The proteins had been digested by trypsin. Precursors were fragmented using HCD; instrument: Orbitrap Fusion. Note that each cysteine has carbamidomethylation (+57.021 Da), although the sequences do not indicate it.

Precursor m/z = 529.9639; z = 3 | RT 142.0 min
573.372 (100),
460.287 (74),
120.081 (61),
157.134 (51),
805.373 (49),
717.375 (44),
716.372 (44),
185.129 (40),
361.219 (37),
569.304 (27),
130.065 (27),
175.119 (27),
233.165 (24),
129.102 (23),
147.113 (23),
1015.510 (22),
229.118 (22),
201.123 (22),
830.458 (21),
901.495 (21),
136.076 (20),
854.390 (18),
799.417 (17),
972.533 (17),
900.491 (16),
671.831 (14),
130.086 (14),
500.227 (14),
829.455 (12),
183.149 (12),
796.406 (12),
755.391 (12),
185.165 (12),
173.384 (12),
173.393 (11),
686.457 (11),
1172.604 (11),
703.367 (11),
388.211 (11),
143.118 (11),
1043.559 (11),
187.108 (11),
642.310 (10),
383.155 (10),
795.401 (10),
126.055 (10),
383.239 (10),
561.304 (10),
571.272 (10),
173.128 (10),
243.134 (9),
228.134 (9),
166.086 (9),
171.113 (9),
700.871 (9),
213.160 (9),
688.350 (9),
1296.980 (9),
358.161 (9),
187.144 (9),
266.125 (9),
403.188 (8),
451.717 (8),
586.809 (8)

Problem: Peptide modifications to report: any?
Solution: No.

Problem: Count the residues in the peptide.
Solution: Number of residues: 14.

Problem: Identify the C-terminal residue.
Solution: R, that is, arginine.

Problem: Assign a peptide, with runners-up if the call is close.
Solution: KFGDLEDPLLVSVR (0.99)

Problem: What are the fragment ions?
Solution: immonium F at 120.081; y1 at 175.119; DLE internal at 358.161; y3 at 361.219; b7++ at 403.188; b8++ at 451.717; y4 at 460.287; b5 at 561.304; y5 at 573.372; y6 at 686.457; b7 at 805.373; b9 at 1015.510
Another precursor seems to contribute: LAVEEAAALFGEHVK, charge 3, m/z 528.62; its peaks: y1 at 147.113; b2 at 185.129; y3 at 383.239; y5 at 569.304; y6 at 716.372; b8 at 755.391; y7 at 829.455; y8 at 900.491